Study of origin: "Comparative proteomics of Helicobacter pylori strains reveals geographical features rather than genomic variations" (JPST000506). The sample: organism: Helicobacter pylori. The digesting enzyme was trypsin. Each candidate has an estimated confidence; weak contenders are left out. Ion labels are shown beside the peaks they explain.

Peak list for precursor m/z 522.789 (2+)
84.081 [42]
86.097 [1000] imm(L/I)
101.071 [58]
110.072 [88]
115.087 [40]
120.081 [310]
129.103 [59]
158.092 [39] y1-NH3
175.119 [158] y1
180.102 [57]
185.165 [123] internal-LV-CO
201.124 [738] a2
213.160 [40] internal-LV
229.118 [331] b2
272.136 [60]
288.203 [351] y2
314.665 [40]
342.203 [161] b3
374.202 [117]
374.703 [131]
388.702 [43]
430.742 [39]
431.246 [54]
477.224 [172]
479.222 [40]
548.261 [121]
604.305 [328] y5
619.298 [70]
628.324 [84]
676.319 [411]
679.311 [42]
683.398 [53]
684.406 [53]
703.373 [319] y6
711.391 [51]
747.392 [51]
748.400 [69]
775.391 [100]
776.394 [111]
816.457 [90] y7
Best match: DLLVSNDIR [0.99]
PTMs: none
Bond coverage: 5 of 8
Neutral mass: 1043.563 Da
Order taken from the database: D1-L2, S5-D7
Further peaks fit a co-eluting peptide: LM[+15.9949]RPNFIGAAGMNR (3+), giving 477.224 [y4], 548.261 [y5], 619.298 [y6], 628.324 [b5], 676.319 [y7], 775.391 [b6]